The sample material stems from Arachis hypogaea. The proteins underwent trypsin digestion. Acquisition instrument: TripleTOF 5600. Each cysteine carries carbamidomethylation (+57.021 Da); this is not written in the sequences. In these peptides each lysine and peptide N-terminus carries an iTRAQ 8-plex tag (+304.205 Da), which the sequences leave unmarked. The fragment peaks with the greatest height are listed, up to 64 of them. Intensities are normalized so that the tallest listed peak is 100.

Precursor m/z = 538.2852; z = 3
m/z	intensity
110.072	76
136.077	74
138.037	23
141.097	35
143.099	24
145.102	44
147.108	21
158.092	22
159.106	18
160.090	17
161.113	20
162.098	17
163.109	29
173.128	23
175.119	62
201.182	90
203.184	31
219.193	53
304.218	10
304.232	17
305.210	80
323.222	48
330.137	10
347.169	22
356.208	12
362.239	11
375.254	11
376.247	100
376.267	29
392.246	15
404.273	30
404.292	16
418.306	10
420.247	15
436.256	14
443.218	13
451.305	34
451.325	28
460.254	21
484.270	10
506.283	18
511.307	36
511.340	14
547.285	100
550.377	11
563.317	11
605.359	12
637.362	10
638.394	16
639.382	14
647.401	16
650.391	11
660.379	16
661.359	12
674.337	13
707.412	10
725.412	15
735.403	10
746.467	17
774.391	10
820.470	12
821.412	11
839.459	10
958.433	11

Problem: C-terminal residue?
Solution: Arginine, written R.

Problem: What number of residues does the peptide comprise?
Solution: It has 12 residues.

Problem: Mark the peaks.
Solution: 175.12 -> y1 +R; 347.17 -> y3 +GD; 460.25 -> y4 +L; 547.29 -> y5 +S; 660.38 -> y6 +L; 376.25 -> b1 +A; 638.39 -> b3 +YV; 725.41 -> b4 +S; 839.46 -> b5 +N; 158.09 -> y1-NH3; 330.14 -> y3-NH3; 443.22 -> y4-NH3; 707.41 -> b4-H2O; 136.08 -> imm Y

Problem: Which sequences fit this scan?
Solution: AYVSNNLSLGDR
Confidence in the match: 99%

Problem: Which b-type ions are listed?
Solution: b1, b3, b4 and b5.

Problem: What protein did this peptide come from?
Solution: Eukaryotic translation initiation factor 3 subunit F (Ahy_A10g049714, A0A444X2Q0), residues 147 to 158.

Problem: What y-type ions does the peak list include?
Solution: y1, y3, y4, y5 and y6.